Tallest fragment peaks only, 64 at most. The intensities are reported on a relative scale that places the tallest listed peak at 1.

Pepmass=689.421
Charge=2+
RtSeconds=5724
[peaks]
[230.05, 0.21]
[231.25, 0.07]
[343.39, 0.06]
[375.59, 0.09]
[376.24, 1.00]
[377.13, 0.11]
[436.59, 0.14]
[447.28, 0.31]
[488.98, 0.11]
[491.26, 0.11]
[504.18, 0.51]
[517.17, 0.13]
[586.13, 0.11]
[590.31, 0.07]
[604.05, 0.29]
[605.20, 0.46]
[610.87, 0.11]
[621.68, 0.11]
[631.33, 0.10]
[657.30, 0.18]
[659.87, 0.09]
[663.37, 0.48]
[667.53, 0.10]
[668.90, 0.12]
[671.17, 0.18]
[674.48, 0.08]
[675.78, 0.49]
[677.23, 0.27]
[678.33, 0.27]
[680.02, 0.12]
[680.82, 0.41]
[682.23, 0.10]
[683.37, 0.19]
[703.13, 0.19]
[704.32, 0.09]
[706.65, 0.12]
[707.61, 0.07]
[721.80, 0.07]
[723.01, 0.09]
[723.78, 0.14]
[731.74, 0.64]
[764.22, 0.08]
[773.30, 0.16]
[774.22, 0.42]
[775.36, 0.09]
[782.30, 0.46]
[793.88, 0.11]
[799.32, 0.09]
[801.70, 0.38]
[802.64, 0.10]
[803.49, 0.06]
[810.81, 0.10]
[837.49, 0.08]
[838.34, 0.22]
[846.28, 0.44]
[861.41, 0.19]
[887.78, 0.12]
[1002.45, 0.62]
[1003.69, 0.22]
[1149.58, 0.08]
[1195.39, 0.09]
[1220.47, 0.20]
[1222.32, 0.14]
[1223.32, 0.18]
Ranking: {"[+229.1629]-SSLSVALDK[+229.1629]": 0.98}
Modifications: a TMT 6/10/11-plex tag on the N-terminus and a TMT 6/10/11-plex tag on K9; Elemental formula: C55[13C]8H110N12[15N]2O19; Theoretical neutral mass: 1376.8281 Da; Matched intensity: 26%; Neutral mass: 1376.827 Da; Order not shown by the fragments: S1-L3, S4-V5, A6-L7
Peak identities:
376.24: y1+
491.26: y2+
861.41: y6+
517.17: b3+
703.13: b5+
1002.45: b8+
488.98: a3+
586.13: b4-H2O+ or y3-H2O+
604.05: b4+ or y3+
774.22: y5+ or b6+
680.02: precursor-H2O++
377.13: y1+ isotope
704.32: b5+ isotope

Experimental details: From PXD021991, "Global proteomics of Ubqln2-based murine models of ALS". Species listed for the study: Homo sapiens and Mus musculus. Experimental condition: material: hippocampus; tmt channels: Ubqln2 knockout and wild type littermates mixed; method: TMT10-plex SPS-MS3, Orbitrap Fusion; fraction: 11. Proteins were digested with trypsin. Fragmented by CID. Fragments were measured at unit resolution, so match them within 0.5 m/z.